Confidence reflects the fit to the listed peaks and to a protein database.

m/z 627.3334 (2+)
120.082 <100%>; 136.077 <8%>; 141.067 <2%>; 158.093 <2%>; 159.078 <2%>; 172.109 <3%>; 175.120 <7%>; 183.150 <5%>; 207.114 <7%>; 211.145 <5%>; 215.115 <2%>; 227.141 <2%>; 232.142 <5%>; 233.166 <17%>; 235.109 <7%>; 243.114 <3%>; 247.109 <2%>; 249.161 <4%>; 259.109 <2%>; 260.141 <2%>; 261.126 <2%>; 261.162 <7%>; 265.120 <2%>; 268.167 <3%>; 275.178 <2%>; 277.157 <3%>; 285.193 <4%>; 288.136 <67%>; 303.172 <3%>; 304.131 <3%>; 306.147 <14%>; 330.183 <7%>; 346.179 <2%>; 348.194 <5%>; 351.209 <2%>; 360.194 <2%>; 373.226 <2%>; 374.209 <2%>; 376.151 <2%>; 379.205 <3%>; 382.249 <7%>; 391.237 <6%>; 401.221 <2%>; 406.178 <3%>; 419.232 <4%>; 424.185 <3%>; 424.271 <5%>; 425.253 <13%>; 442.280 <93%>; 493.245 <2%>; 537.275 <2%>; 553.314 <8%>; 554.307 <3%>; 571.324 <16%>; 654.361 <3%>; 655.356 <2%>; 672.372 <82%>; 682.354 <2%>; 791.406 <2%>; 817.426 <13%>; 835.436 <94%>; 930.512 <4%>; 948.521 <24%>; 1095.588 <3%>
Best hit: ASFLYTEPLGR
Conf.: 99%
Formula: C58H88N14O17; Error: +5.6 ppm; Explained intensity: 90%; Cleavages seen: 8 of 10; Observed mass: 1252.652 Da; Order not fixed by the main ion series: A1-S2, P8-L9
Annotation: 175.120 y1; 232.142 y2; 442.280 y4; 571.324 y5; 672.372 y6; 835.436 y7; 948.521 y8; 1095.588 y9; 159.078 b2; 306.147 b3; 419.232 b4; 158.093 y1-17; 215.115 y2-17; 424.271 y4-18; 425.253 y4-17; 553.314 y5-18; 277.157 y5-18^2; 654.361 y6-18; 817.426 y7-18; 930.512 y8-18; 141.067 b2-18; 288.136 b3-18; 401.221 b4-18; 391.237 a4; 183.150 internal-PL-28; 207.114 internal-SF-28; 211.145 internal-PL; 233.166 internal-FL-28; 235.109 internal-SF; 247.109 internal-YT-18; 261.162 internal-FL; 265.120 internal-YT; 268.167 internal-PLG; 330.183 internal-SFL-18; 348.194 internal-SFL; 120.082 imm(F); 136.077 imm(Y)

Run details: Sample species: Homo sapiens. Fragmentation = HCD.